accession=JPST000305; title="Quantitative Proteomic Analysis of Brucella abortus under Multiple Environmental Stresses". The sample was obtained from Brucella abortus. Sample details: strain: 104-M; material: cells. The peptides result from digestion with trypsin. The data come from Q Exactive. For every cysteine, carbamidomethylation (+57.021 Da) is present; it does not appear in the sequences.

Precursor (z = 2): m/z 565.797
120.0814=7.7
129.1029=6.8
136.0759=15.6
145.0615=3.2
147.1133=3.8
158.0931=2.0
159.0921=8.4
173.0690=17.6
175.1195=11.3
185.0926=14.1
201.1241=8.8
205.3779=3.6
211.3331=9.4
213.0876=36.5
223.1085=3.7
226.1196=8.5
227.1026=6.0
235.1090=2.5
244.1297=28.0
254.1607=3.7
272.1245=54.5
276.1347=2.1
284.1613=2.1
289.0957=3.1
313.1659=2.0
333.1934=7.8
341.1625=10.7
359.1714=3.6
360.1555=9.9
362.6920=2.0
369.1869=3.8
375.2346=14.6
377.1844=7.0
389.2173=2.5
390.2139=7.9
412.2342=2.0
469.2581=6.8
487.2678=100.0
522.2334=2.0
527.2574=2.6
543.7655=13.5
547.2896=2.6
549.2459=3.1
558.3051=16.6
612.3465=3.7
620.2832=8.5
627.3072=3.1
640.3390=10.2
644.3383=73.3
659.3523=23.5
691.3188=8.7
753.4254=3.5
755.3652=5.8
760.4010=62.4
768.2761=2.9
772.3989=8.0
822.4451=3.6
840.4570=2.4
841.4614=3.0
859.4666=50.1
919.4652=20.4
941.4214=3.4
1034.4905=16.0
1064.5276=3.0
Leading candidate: DGVVTTAPGWK
Confidence in the match: confident, 99%
Next best: -
Matched intensity: 51% | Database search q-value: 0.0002 | Source protein: 3-methylmercaptopropionyl-CoA dehydrogenase (BruAb1_0435, Q57EV3) | Neutral mass: 1129.579 Da
Peaks accounted for:
147.1133  y1
333.1934  y2
390.2139  y3
487.2678  y4
558.3051  y5
659.3523  y6
760.4010  y7
859.4666  y8
272.1245  b3
129.1029  y1-H2O
469.2581  y4-H2O
841.4614  y8-H2O
145.0615  a2
244.1297  a3
201.1241  internal-VT
226.1196  internal-APG
341.1625  internal-PGW
159.0921  immonium W